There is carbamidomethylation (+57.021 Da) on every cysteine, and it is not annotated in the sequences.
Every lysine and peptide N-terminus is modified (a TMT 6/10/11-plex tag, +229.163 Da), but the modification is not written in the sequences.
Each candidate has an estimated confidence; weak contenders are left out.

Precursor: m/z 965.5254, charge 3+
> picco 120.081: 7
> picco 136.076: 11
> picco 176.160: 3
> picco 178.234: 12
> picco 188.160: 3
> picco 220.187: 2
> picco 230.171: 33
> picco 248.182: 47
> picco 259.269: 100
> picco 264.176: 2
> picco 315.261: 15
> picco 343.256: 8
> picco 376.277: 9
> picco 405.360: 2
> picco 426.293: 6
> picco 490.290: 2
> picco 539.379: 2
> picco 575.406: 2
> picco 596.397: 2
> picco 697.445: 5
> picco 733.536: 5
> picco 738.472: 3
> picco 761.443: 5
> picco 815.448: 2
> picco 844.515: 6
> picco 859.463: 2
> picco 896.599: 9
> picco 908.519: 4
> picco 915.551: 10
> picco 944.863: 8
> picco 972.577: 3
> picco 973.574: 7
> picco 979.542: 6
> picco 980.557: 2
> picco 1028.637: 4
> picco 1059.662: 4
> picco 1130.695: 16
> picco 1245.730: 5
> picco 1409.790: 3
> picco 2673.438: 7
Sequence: IM[+15.9949]LGTFALSSGYYDAYYKK, very strong, 99%
Modified residues: oxidation on M2 | Chemical formula: C128[13C]12H211N24[15N]3O36S | Monoisotopic mass: 2893.5544 Da | Share of listed intensity explained: 45% | Cleavages seen: 11 of 18 | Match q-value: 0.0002 | Species: Bacillus subtilis | Measured neutral mass: 2893.554 Da
Marked peaks: 376.277 (y1); 733.536 (y2); 896.599 (y3); 1059.662 (y4); 1130.695 (y5); 1245.730 (y6); 343.256 (b1); 490.290 (b2); 761.443 (b5); 908.519 (b6); 979.542 (b7); 426.293 (b2-CH4SO); 539.379 (b3-CH4SO); 596.397 (b4-CH4SO); 697.445 (b5-CH4SO); 844.515 (b6-CH4SO); 915.551 (b7-CH4SO); 1028.637 (b8-CH4SO); 315.261 (a1); 120.081 (immonium F); 136.076 (immonium Y); 230.171 (whole tag)

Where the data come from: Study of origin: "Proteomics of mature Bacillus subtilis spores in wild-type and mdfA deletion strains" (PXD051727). Organism of origin: Bacillus subtilis PY79. Experimental condition: strain: PY79; material: mature spores; extract: high pH reversed-phase peptide fraction; fraction: 8. The proteins were cleaved with trypsin. Instrument used: Orbitrap Fusion.